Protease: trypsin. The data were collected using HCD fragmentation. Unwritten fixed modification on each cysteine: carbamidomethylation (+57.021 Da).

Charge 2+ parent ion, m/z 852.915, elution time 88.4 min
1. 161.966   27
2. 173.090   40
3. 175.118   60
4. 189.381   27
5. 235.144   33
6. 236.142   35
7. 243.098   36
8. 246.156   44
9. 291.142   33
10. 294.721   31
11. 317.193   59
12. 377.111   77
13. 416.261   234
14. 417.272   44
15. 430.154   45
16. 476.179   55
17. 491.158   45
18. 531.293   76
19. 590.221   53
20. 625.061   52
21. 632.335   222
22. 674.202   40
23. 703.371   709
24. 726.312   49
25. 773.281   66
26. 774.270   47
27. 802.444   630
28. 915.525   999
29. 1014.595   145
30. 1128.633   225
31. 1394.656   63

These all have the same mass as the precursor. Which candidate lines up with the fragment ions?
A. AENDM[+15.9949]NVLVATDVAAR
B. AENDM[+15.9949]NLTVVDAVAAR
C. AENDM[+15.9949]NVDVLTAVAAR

The answer is AENDM[+15.9949]NVLVATDVAAR, option A.

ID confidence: very high, 99%
Peak assignments: 173.09 (a_2); 175.12 (y_1); 246.16 (y_2); 317.19 (y_3); 377.11 (int. NDM[+15.9949]); 416.26 (y_4); 430.15 (b_4); 476.18 (int. DM[+15.9949]NV); 491.16 (int. NDM[+15.9949]N); 531.29 (y_5); 632.34 (y_6); 674.20 (b_6-NH3); 703.37 (y_7); 773.28 (b_7-NH3); 802.44 (y_8); 915.53 (y_9); 1014.60 (y_10); 1128.63 (y_11)